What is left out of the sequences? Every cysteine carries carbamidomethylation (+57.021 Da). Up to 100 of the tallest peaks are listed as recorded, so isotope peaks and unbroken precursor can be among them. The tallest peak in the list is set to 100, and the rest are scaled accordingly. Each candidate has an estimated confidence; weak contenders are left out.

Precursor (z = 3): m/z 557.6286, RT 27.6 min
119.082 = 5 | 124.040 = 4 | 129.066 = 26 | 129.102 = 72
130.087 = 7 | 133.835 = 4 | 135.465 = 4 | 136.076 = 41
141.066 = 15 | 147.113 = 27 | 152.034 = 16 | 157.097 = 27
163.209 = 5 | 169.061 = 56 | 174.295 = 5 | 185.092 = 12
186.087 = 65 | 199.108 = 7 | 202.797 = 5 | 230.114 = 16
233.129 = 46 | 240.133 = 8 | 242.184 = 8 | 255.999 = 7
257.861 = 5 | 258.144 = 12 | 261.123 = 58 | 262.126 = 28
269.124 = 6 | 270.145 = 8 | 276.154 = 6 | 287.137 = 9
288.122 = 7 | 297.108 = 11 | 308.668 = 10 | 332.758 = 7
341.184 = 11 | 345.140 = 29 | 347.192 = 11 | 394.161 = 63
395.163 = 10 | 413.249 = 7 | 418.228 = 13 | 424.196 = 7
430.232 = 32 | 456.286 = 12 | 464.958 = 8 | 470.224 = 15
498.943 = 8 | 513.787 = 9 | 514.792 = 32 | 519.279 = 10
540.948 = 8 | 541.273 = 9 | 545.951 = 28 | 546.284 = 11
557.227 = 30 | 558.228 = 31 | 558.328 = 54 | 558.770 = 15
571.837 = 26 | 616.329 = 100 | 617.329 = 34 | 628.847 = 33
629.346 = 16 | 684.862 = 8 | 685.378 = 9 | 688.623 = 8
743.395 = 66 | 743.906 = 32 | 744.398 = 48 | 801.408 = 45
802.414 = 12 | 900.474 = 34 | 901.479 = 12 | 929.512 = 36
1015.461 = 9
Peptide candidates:
  GQTQDLKVGQPTAAEK - 0.99
Monoisotopic mass: 1669.8635 Da
Precursor error: +0.3 ppm
Matched intensity: 50%
Protein match: Melanoma-associated antigen B4 (MAGEB4, O15481)
Protein's organism: Homo sapiens
Precursor neutral mass: 1669.864 Da
Residues whose order the peaks leave open: G1-Q2, D5-L6, G9-Q10
Interpreted peaks: 147.113 is y1 | 276.154 is y2 | 347.192 is y3 | 418.228 is y4 | 519.279 is y5 | 616.329 is y6 | 308.668 is y6²⁺ | 801.408 is y8 | 900.474 is y9 | 514.792 is y10²⁺ | 628.847 is y12²⁺ | 743.395 is y14²⁺ | 186.087 is b2 | 287.137 is b3 | 129.102 is y1-H2O | 130.087 is y1-NH3 | 258.144 is y2-H2O | 169.061 is b2-NH3 | 269.124 is b3-H2O | 157.097 is internal VG | 199.108 is internal PT | 230.114 is internal QT | 242.184 is internal LK | 270.145 is internal PTA | 341.184 is internal PTAA | 345.140 is internal TQD | 413.249 is internal KVGQ | 470.224 is internal PTAAE | 617.329 is y6 isotope | 629.346 is y12²⁺ isotope | 802.414 is y8 isotope | 901.479 is y9 isotope

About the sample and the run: Species of origin: Homo sapiens. Protein digestion was performed with trypsin. Acquired with HCD fragmentation.